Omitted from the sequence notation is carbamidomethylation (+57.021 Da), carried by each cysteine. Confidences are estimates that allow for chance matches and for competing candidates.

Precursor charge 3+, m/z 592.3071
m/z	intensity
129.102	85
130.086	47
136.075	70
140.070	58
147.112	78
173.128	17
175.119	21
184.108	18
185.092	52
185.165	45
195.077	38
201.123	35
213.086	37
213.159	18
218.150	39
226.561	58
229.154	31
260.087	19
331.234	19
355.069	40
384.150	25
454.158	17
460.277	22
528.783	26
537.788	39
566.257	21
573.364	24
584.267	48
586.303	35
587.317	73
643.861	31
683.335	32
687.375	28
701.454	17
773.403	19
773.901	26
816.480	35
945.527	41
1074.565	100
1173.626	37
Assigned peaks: 147.112 y1 +K, 218.150 y2 +A, 331.234 y3 +L, 460.277 y4 +E, 573.364 y5 +I, 701.454 y6 +K, 816.480 y7 +D, 945.527 y8 +E, 1074.565 y9 +E, 537.788 y9 2+, 1173.626 y10 +V, 587.317 y10 2+, 643.861 y11 2+ +L, 687.375 y12 2+ +S, 773.403 y14 2+ +GN[Deamidated], 129.102 y1-H2O, 130.086 y1-NH3, 201.123 y2-NH3, 528.783 y9-H2O 2+, 213.086 b2-NH3, 384.150 b4-H2O, 584.267 b6-H2O, 683.335 b7-H2O, 586.303 parent-H2O 3+, 185.165 int LV-CO, 213.159 int LV, 260.087 int GN[Deamidated]S, 773.901 y14 2+ 13C
Sequence: QTGN[Deamidated]SLVEEDKIELAK (0.90); Q[Deamidated]TGNSLVEEDKIELAK (0.05)
Modified residues: deamidation on N4; Elemental formula: C75H127N19O30; Calculated monoisotopic mass: 1773.8996 Da; Mass error: -0.1 ppm; Backbone bonds with an ion: 13 of 15; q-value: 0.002; Protein match: Phosphoglycerate kinase (pgk, A0ABX5QUW8); Protein positions: 232-247; Taxon: Fervidobacterium changbaicum; Precursor neutral mass: 1773.899 Da; Residues the ladder does not order: Q1-T2, G3-N4

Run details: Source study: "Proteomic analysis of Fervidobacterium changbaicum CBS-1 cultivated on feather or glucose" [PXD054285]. Material from Fervidobacterium changbaicum was analysed. The sample: strain: CBS-1; genome: CP026721. Proteins were digested with trypsin. Run on Orbitrap Exploris 480.